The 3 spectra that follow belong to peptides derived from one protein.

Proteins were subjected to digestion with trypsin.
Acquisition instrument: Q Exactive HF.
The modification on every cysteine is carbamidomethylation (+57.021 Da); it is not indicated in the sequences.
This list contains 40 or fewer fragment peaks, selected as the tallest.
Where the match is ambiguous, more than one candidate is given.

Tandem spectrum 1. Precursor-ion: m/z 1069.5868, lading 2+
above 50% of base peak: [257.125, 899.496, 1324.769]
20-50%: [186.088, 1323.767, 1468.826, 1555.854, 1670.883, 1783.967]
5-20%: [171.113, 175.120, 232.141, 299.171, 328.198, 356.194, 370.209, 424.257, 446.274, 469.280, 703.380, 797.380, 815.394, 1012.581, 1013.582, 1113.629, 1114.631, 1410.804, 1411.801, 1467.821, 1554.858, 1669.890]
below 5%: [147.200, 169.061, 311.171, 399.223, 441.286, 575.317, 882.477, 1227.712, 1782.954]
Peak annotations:
169.061 → b2-NH3
171.113 → int. AV
175.120 → y1
186.088 → b2
232.141 → y2
257.125 → b3
299.171 → int. QAV
328.198 → y3-NH3
356.194 → b4
399.223 → int. AVLD
441.286 → a5
446.274 → y4
469.280 → b5
575.317 → y5
703.380 → y7
797.380 → b9-H2O
815.394 → b9
882.477 → y9-NH3
899.496 → y9
1012.581 → y10
1013.582 → y10 isotope
1113.629 → y11
1114.631 → y11 isotope
1323.767 → y13
1410.804 → y14
1467.821 → y15
1554.858 → y16
1669.890 → y17
1782.954 → y18
Candidate sequences:
* GQAVLDSGSPITIPVGAETLGR (confidence 0.99)

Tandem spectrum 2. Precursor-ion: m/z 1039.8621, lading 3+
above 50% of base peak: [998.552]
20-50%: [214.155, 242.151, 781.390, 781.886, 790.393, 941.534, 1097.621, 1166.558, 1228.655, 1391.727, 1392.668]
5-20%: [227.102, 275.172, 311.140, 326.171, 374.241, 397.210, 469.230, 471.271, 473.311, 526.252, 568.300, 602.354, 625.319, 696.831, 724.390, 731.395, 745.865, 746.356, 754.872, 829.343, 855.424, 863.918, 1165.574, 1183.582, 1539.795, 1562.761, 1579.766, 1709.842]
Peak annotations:
214.155 → a2
227.102 → int. PE
242.151 → b2
275.172 → y2
311.140 → int. FY
326.171 → int. PEV
374.241 → y3
397.210 → int. PEVA
469.230 → int. PIEE
471.271 → y8 2+
473.311 → y4
568.300 → int. PIEEV
602.354 → y5
696.831 → b12-NH3 2+
731.395 → y6
745.865 → b13-H2O 2+
746.356 → b13-NH3 2+
754.872 → b13 2+
781.390 → b14-H2O 2+
781.886 → b14-NH3 2+
790.393 → b14 2+
855.424 → b15-NH3 2+
863.918 → b15 2+
941.534 → y8
998.552 → y9
1097.621 → y10
1165.574 → b10-H2O
1166.558 → b10-NH3
1183.582 → b10
1228.655 → y11
1391.727 → y12
1562.761 → b14-NH3
1579.766 → b14
Candidate sequences:
* QILNGEYDHLPEVAFYMVGPIEEVVQK (confidence 0.99)

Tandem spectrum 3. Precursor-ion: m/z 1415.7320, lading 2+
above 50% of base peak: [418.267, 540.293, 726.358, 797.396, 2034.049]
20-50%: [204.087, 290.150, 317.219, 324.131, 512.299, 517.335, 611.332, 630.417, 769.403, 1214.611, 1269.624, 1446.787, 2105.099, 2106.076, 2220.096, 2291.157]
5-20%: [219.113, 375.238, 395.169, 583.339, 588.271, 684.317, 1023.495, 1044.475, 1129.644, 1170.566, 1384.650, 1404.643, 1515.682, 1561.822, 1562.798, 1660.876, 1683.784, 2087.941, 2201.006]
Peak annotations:
219.113 → b2
290.150 → b3
317.219 → y3
324.131 → int. HAD
395.169 → int. HADA
418.267 → y4
512.299 → a5
517.335 → y5
540.293 → b5
583.339 → a6
588.271 → int. PEFVD
611.332 → b6
630.417 → y6
726.358 → b7
769.403 → a8
797.396 → b8
1023.495 → b10
1044.475 → b19 2+
1129.644 → y10
1170.566 → b11
1214.611 → y22 2+
1269.624 → b12
1384.650 → b13
1446.787 → y13
1515.682 → b14
1561.822 → y14
1660.876 → y15
1683.784 → b16-H2O
2034.049 → y18
2087.941 → b19
2105.099 → y19
2201.006 → b20
2220.096 → y20
2291.157 → y21
Candidate sequences:
* FAAIHADAPEFVDMSVEQEILVTGIK (confidence 0.99)

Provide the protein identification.
ATP synthase subunit beta (A0A1P9FG40, Locusta migratoria).

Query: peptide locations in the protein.
GQAVLDSGSPITIPVGAETLGR (119-140), FAAIHADAPEFVDMSVEQEILVTGIK (160-185), QILNGEYDHLPEVAFYMVGPIEEVVQK (490-516).

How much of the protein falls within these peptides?
14% (75 of 524 residues).